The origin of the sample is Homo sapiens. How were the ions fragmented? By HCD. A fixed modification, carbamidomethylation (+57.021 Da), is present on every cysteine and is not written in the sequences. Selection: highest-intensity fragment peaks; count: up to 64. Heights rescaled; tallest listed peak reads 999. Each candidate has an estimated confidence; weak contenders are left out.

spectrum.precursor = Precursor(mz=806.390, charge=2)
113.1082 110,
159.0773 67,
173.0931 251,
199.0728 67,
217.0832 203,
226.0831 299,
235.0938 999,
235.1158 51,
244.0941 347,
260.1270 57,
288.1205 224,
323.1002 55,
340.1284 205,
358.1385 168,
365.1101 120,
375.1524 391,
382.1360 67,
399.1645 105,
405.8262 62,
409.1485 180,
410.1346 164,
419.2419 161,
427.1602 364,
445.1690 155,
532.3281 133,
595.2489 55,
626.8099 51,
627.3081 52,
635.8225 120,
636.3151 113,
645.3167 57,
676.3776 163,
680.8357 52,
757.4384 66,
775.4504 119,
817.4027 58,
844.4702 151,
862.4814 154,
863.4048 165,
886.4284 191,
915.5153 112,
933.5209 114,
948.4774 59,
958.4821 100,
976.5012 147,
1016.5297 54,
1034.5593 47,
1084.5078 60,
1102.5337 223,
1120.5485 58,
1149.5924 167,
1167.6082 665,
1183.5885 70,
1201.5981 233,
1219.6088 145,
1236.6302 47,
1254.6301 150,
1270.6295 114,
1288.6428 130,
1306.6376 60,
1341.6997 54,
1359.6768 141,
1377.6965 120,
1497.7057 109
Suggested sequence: ENNSPALHIGSVSATD
Match confidence: 0.99
Formula: C66H106N20O27 | Explained intensity: 71% | Cleavages seen: 10 of 15 | Precursor neutral mass: 1610.765 Da | Stretches of unproven order: E1-N2, P5-L7, G10-S11, T15-D16
Peak labels:
113.1082 110 "n/a",
159.0773 67 "int. SA",
173.0931 251 "int. AT",
199.0728 67 "n/a",
217.0832 203 "y2-H2O",
226.0831 299 "b2-H2O",
235.0938 999 "y2",
235.1158 51 "n/a",
244.0941 347 "b2",
260.1270 57 "int. SAT",
288.1205 224 "y3-H2O",
323.1002 55 "n/a",
340.1284 205 "b3-H2O",
358.1385 168 "b3",
365.1101 120 "n/a",
375.1524 391 "y4-H2O",
382.1360 67 "n/a",
399.1645 105 "n/a",
405.8262 62 "n/a",
409.1485 180 "n/a",
410.1346 164 "n/a",
419.2419 161 "int. PALH",
427.1602 364 "b4-H2O",
445.1690 155 "b4",
532.3281 133 "int. PALHI",
595.2489 55 "b6-H2O",
626.8099 51 "n/a",
627.3081 52 "n/a",
635.8225 120 "n/a",
636.3151 113 "n/a",
645.3167 57 "b13-NH3²⁺",
676.3776 163 "n/a",
680.8357 52 "b14-NH3²⁺",
757.4384 66 "n/a",
775.4504 119 "n/a",
817.4027 58 "n/a",
844.4702 151 "n/a",
862.4814 154 "n/a",
863.4048 165 "b8",
886.4284 191 "y9",
915.5153 112 "n/a",
933.5209 114 "n/a",
948.4774 59 "n/a",
958.4821 100 "b9-H2O",
976.5012 147 "b9",
1016.5297 54 "n/a",
1034.5593 47 "n/a",
1084.5078 60 "n/a",
1102.5337 223 "b11-H2O",
1120.5485 58 "b11",
1149.5924 167 "y12-H2O",
1167.6082 665 "y12",
1183.5885 70 "n/a",
1201.5981 233 "b12-H2O",
1219.6088 145 "b12",
1236.6302 47 "y13-H2O",
1254.6301 150 "y13",
1270.6295 114 "n/a",
1288.6428 130 "b13-H2O",
1306.6376 60 "b13",
1341.6997 54 "n/a",
1359.6768 141 "b14-H2O",
1377.6965 120 "b14",
1497.7057 109 "n/a"